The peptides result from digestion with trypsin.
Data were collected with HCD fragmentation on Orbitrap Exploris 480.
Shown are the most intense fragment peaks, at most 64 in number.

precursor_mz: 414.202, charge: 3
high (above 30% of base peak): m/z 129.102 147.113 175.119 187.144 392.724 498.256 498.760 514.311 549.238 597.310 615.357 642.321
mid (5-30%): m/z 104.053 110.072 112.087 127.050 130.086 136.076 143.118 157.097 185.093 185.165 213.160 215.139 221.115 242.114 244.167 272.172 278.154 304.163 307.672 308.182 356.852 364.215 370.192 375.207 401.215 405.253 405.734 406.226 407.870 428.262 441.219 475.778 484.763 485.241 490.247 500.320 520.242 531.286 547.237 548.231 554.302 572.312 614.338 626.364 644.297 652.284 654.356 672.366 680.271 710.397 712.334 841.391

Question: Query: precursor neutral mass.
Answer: Mass (neutral) 1239.584 Da, computed as (m/z − 1.00728) × 3.

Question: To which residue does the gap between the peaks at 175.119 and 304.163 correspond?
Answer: The observed gap, 129.044, agrees with the residue mass of glutamate (E), 129.043.

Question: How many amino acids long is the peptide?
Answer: Residues: 11.

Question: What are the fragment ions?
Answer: 175.119 is y1, 304.163 is y2, 441.219 is y3, 221.115 is y3++, 597.310 is y5, 712.334 is y6, 841.391 is y7, 485.241 is y8++, 356.852 is y9+++, 644.297 is b6, 110.072 is immonium H, 112.087 is immonium R-NH3

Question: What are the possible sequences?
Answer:
  GDVKEDVGHER, probability 99%
Looks chimeric with: TIGRPER, 2+, precursor 414.74. Ions: 215.139 is b2, 401.215 is y3, 428.262 is b4, 614.338 is y5, 654.356 is b6